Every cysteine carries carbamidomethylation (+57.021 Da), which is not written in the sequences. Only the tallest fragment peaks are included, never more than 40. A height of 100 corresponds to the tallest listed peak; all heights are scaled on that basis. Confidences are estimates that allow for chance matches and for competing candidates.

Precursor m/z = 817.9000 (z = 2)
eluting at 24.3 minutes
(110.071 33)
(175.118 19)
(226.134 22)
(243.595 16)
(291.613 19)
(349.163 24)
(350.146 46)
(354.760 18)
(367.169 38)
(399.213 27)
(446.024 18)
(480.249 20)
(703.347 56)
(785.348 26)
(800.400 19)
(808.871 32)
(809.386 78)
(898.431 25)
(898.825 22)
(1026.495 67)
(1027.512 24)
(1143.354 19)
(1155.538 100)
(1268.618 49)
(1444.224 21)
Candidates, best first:
* QTHLEGALEQEHSR [confident, 99%]
Mods: none
Share of listed intensity explained: 73%
Bonds covered: 8 of 13
From protein: Multimerin-1 (MMRN1, Q13201)
Protein positions: 485-498
Protein's organism: Homo sapiens
Observed mass: 1633.785 Da
Order taken from the database: Q1-T2, G6-A7, E9-E11, H12-S13
Matched peaks: 110.071 imm H; 175.118 y1; 349.163 b3-H2O; 350.146 b3-NH3; 367.169 b3; 399.213 y3; 480.249 b4; 703.347 y12²⁺; 785.348 y6; 809.386 precursor-NH3²⁺; 898.431 y7; 1026.495 y9; 1155.538 y10; 1268.618 y11

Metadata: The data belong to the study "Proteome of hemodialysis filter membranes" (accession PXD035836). Species: Homo sapiens. Conditions of this sample: material: hemodialysis membrane eluate; clinical group: end stage renal disease; treatment: hemodialysis; extract: chaotropic buffer elution; time: day 9; method: Orbitrap Exploris 480 with FAIMS. Cleavage enzyme: trypsin. Fragmentation was done with HCD.